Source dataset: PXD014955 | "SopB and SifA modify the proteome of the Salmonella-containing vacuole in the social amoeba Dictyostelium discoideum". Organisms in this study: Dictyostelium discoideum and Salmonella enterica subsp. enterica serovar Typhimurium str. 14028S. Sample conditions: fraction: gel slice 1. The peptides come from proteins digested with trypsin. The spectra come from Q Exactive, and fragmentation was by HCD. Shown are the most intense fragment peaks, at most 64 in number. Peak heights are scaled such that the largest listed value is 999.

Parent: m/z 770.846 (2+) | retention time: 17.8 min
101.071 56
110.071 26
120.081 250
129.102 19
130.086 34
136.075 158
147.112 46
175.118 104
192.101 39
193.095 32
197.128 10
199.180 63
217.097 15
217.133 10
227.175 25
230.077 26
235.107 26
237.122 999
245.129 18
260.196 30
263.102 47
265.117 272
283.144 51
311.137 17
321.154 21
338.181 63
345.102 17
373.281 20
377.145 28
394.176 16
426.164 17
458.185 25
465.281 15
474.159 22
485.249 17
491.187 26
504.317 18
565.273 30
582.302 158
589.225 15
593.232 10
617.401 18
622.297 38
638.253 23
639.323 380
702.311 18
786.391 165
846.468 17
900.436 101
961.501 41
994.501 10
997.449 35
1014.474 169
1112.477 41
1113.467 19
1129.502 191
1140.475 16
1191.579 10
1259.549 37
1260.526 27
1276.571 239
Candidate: TYFDNNFGPFYR [confident, 99%]
Theoretical neutral mass: 1539.6783 Da
Share of listed intensity explained: 84%
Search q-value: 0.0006
Protein match: NPC1 protein (npcA, Q9TVK6)
Protein's organism: Dictyostelium discoideum
Peaks accounted for:
- 175.12: y1+
- 338.18: y2+
- 485.25: y3+
- 582.30: y4+
- 639.32: y5+
- 786.39: y6+
- 900.44: y7+
- 1014.47: y8+
- 1129.50: y9+
- 1276.57: y10+
- 265.12: b2+
- 321.15: y2-NH3+
- 565.27: y4-NH3+
- 622.30: y5-NH3+
- 997.45: y8-NH3+
- 1112.48: y9-NH3+
- 1259.55: y10-NH3+
- 394.18: b3-H2O+
- 237.12: a2+
- 217.13: internal-PF-CO
- 230.08: internal-DN
- 235.11: internal-FD-CO
- 245.13: internal-PF
- 263.10: internal-FD
- 283.14: internal-YF-CO
- 311.14: internal-YF
- 377.15: internal-FDN
- 426.16: internal-YFD
- 491.19: internal-FDNN
- 120.08: imm F
- 136.08: imm Y